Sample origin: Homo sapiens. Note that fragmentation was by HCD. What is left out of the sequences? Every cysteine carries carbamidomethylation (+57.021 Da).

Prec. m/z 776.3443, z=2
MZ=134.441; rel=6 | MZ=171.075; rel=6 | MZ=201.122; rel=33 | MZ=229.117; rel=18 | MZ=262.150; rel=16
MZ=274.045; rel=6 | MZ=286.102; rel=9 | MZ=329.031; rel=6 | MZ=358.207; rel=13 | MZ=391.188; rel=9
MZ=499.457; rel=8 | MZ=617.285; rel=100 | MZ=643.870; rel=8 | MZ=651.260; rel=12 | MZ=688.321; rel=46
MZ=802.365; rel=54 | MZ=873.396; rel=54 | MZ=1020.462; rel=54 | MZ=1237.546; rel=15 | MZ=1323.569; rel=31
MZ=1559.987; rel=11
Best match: VESTDFANAPEESR
Posterior probability: 0.99
Modified residues: none
Calculated monoisotopic mass: 1550.6849 Da
Mass error: -7.0 ppm
Matched intensity: 81%
Protein match: Serpin B4 (SERPINB4, P48594)
Location: 131-144
Species: Homo sapiens
Measured neutral mass: 1550.674 Da
Order not shown by the fragments: V1-E2, S3-D5, P10-E11, S13-R14
Fragment annotation:
201.122  a2
229.117  b2
262.150  y2
391.188  y3
617.285  y5
688.321  y6
802.365  y7
873.396  y8
1020.462  y9
1323.569  y12